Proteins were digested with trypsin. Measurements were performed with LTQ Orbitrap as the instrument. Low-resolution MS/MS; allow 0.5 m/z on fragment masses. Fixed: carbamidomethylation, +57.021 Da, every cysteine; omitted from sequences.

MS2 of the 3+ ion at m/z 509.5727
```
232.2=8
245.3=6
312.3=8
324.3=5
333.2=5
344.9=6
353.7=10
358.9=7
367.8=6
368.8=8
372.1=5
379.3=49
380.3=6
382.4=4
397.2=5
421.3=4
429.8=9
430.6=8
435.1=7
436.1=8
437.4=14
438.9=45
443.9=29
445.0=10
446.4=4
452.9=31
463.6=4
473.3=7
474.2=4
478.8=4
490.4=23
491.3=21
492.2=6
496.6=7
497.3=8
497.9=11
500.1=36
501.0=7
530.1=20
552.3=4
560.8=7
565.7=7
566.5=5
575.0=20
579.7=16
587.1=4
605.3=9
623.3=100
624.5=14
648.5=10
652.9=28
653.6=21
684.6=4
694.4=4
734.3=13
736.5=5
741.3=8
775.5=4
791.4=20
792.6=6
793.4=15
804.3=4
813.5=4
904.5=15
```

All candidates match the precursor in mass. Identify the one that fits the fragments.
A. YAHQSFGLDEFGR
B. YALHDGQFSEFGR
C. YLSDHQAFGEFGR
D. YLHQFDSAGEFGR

A

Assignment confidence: 0.99
Ion assignments:
232.2	y(2)
312.3	y(5)^2+
367.8	b(6)^2+
368.8	y(6)^2+
372.1	b(3)
379.3	y(3)
380.3	y(3) isotope
397.2	y(7)^2+
443.9	b(8)-H2O^2+
452.9	b(8)^2+
500.1	b(4)
501.0	b(4) isotope
575.0	b(10)^2+
605.3	y(5)-H2O
623.3	y(5)
624.5	y(5) isotope
648.5	b(11)^2+
734.3	b(6)
736.5	y(6)
775.5	y(7)-H2O
791.4	b(7)
793.4	y(7)
904.5	b(8)